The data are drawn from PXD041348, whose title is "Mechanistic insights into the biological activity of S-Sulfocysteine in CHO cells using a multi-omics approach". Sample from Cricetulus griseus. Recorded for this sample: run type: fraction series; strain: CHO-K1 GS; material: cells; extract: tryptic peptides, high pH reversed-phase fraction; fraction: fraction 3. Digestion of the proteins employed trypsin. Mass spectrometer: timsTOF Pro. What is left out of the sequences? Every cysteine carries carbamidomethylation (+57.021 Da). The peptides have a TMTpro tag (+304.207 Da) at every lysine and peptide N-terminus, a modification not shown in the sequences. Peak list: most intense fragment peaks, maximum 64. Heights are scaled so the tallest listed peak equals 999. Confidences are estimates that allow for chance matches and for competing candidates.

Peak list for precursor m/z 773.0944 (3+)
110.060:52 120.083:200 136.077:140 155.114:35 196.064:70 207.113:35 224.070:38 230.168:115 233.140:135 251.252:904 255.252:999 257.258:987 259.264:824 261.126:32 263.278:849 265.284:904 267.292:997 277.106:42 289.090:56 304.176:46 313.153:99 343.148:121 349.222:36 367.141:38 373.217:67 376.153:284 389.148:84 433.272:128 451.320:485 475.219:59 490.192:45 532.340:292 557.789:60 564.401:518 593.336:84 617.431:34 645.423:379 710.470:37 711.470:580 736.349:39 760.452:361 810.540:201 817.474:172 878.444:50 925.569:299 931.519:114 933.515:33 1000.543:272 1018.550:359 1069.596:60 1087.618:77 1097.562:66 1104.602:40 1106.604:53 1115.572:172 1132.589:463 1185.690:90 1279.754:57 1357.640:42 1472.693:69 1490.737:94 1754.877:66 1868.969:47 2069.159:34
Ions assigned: 451.32 [y1]; 564.40 [y2]; 711.47 [y3]; 810.54 [y4]; 925.57 [y5]; 1185.69 [y7]; 593.34 [y7²⁺]; 433.27 [b1]; 532.34 [b2]; 645.42 [b3]; 760.45 [b4]; 817.47 [b5]; 931.52 [b6]; 1018.55 [b7]; 1132.59 [b8]; 1000.54 [b7-H2O]; 1115.57 [b8-NH3]; 617.43 [a3]; 1104.60 [a8]; 376.15 [internal PYD]; 475.22 [internal PYDV]; 490.19 [internal NPYD]; 120.08 [immonium F]; 136.08 [immonium Y]
Suggested sequence: QVLDGNSNPYDVFLK
Confidence in the match: 0.99
Molecular formula: C93[13C]14H167N21[15N]4O31; Error: +0.1 ppm; Intensity explained: 41%; Backbone bonds with an ion: 13 of 14; Measured neutral mass: 2316.261 Da